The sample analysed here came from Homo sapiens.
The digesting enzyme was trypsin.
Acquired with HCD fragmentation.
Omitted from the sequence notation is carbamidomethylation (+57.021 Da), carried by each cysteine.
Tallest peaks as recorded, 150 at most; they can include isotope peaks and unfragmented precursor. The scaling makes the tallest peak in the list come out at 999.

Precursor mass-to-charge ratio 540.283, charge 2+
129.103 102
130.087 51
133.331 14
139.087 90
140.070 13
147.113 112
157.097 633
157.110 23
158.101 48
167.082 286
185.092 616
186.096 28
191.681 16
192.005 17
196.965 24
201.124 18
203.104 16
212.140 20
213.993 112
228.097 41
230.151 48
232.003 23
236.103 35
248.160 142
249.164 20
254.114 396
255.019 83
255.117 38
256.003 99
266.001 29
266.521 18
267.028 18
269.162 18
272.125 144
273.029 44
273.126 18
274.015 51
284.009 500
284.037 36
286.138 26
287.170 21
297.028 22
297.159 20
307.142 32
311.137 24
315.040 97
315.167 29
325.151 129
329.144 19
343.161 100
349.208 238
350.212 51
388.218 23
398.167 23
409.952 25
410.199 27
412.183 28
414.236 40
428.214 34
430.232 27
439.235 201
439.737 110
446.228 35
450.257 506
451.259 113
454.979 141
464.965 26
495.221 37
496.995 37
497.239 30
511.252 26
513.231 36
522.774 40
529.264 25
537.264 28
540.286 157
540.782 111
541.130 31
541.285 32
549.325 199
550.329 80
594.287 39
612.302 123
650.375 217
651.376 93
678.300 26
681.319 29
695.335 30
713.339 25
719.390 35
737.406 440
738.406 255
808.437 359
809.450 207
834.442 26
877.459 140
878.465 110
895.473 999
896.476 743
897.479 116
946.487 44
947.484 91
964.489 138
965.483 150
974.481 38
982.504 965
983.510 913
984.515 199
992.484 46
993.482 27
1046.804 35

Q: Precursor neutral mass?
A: Subtract 1.00728 from the m/z and multiply the result by 2: 1078.551 Da.

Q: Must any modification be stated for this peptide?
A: None to report.

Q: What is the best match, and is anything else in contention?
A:
- PSSASTVTTTK [0.99]

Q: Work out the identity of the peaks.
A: 129.10: y1-18, 130.09: y1-17, 147.11: y1, 157.10: a2, 158.10: a2 iso1, 167.08: b2-18, 185.09: b2, 186.10: b2 iso1, 201.12: int TV, 203.10: int TT, 230.15: y2-18, 248.16: y2, 249.16: y2 iso1, 254.11: b3-18, 255.12: b3-18 iso1, 272.13: b3, 273.13: b3 iso1, 315.17: a4, 325.15: b4-18, 343.16: b4, 349.21: y3, 350.21: y3 iso1, 412.18: b5-18, 439.24: y9-18^2, 439.74: y9-18^2 iso1, 450.26: y4, 451.26: y4 iso1, 513.23: b6-18, 540.29: precursor^2, 549.33: y5, 550.33: y5 iso1, 612.30: b7-18, 650.38: y6, 651.38: y6 iso1, 719.39: y7-18, 737.41: y7, 738.41: y7 iso1, 808.44: y8, 877.46: y9-18, 878.47: y9-18 iso1, 895.47: y9, 896.48: y9 iso1, 897.48: y9 iso2, 964.49: y10-18, 965.48: y10-17, 982.50: y10, 983.51: y10 iso1, 984.52: y10 iso2

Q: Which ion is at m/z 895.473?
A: At m/z 895.473: y9, corresponding to the last 9 residues (SASTVTTTK), charge 1+.